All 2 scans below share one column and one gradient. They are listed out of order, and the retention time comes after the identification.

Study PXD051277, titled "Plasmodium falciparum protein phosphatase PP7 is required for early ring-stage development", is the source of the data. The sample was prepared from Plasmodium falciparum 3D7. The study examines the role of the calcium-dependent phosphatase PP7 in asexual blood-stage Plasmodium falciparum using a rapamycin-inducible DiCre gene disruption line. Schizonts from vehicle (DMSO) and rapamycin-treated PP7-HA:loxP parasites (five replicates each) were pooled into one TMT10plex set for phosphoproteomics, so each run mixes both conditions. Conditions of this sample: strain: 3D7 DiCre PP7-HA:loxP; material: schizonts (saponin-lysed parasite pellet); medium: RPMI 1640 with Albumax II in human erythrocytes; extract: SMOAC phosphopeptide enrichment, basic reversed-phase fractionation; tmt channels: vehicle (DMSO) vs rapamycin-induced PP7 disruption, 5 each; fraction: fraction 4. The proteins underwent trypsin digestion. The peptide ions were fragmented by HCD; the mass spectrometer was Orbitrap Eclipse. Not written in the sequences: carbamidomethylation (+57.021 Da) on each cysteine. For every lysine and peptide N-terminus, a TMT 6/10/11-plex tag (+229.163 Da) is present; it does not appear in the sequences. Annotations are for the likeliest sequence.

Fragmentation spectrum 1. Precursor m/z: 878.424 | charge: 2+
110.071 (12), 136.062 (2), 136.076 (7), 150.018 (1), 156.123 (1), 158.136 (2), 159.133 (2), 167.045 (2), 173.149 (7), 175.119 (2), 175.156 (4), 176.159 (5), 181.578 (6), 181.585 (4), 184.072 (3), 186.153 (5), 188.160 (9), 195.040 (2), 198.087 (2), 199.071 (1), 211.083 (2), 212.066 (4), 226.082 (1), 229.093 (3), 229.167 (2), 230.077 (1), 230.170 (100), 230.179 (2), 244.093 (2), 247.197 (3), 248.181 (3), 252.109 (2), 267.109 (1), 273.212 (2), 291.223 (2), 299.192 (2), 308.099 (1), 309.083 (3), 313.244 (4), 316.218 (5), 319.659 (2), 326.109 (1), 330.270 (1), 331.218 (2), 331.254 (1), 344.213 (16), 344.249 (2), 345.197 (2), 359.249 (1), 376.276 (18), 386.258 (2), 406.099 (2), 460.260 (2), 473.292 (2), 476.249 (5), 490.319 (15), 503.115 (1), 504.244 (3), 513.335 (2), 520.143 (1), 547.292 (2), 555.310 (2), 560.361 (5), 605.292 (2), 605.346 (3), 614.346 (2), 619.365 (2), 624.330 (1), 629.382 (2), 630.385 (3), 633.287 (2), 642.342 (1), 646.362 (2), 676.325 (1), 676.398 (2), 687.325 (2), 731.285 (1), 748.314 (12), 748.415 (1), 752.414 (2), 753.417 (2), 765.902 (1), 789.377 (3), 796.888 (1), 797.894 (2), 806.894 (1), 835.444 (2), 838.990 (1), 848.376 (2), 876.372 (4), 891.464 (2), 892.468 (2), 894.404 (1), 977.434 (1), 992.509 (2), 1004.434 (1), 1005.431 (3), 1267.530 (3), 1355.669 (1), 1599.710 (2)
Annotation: 230.170: whole tag, 316.218: a1+, 344.213: b1+, 359.249: y1-NH3+, 376.276: y1+, 473.292: y2-NH3+, 476.249: a2+, 490.319: y2+, 504.244: b2+, 605.292: a3+, 605.346: y3+, 633.287: b3+, 731.285: b4-NH3+, 748.314: b4+, 752.414: y4+, 848.376: a5+, 876.372: b5+, 1004.434: b6+
Match: NCEDQQFDNK [confident]
RT: 37.5 min

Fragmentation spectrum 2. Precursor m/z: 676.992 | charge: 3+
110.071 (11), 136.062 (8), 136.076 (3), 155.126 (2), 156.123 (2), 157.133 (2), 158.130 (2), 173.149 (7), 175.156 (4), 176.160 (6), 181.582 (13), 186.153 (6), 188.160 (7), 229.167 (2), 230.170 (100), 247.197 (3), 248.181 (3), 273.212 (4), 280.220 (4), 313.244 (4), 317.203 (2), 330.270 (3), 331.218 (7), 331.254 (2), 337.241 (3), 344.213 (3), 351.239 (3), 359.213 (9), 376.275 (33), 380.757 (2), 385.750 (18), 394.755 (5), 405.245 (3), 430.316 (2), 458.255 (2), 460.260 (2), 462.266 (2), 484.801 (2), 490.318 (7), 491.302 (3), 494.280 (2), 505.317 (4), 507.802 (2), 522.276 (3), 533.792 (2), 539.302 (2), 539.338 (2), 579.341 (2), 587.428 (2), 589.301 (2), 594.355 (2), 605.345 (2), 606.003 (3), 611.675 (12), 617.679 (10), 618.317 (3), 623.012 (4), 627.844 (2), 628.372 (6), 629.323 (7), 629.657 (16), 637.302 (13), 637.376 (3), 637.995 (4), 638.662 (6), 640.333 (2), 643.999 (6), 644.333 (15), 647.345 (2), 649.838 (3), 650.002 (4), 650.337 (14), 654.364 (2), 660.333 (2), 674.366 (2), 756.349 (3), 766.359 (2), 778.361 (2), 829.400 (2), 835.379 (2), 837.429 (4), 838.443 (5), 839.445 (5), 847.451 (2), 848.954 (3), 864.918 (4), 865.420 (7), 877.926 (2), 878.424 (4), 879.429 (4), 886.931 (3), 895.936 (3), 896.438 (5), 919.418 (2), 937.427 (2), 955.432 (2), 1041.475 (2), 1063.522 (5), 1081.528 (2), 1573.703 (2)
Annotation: 136.076: Y immonium, 230.170: whole tag, 351.239: b2++, 376.275: y1+, 385.750: b3-H3PO4++, 490.318: y2+, 587.428: b1+, 605.345: y3+, 629.323: b6++, 644.333: p-H3PO4+++, 674.366: y4-H3PO4+, 778.361: b9-H3PO4++, 837.429: y5-H3PO4+, 1063.522: y7-H3PO4+
Match: KNS[Phospho]PEYS[Phospho]DNK [confident]
RT: 43.3 min